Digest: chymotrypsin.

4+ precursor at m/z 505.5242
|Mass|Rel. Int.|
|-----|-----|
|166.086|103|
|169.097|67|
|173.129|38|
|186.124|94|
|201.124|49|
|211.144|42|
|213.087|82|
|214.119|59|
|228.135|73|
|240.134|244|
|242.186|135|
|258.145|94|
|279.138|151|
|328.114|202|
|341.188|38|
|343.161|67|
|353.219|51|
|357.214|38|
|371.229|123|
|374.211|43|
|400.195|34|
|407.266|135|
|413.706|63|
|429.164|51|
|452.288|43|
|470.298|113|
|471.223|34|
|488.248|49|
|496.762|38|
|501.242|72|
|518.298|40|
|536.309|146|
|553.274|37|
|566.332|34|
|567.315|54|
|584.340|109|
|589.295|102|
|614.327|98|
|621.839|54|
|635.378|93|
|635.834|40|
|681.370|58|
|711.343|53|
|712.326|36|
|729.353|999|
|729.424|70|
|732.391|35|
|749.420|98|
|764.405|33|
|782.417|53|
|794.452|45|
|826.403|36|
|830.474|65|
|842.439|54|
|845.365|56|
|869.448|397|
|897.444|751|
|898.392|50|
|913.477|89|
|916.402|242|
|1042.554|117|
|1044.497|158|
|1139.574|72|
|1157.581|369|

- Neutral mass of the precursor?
  Take the m/z, subtract 1.00728, multiply what remains by 4, and you get 2018.068 Da.

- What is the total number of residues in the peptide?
  A total of 18 residues.

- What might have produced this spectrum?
  IKASNSKTPDDINVEKLF (99%)

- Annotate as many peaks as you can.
  166.086 y1
242.186 b2
328.114 int PDD
343.161 int DIN
353.219 int EKL-H2O
357.214 int VEK
371.229 int EKL
407.266 y3
429.164 int TPDD
470.298 int VEKL
518.298 y4-H2O
536.309 y4
635.378 y5
635.834 b12^2
729.424 b7
732.391 y6-NH3
749.420 y6
830.474 b8
1042.554 b10
1139.574 b11-H2O
1157.581 b11

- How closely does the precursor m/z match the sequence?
  Using the theoretical m/z of 505.5244, one obtains an error of -0.4 ppm.

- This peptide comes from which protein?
  Mitochondrial Ribosomal Protein, Small (mrps-22, Q9U3Q0), residues 25 to 42.

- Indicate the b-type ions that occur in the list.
  b2, b7, b8, b10, b11 and b12.

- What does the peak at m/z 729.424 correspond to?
  m/z 729.424 represents b7, namely the first 7 residues (IKASNSK), charge 1+.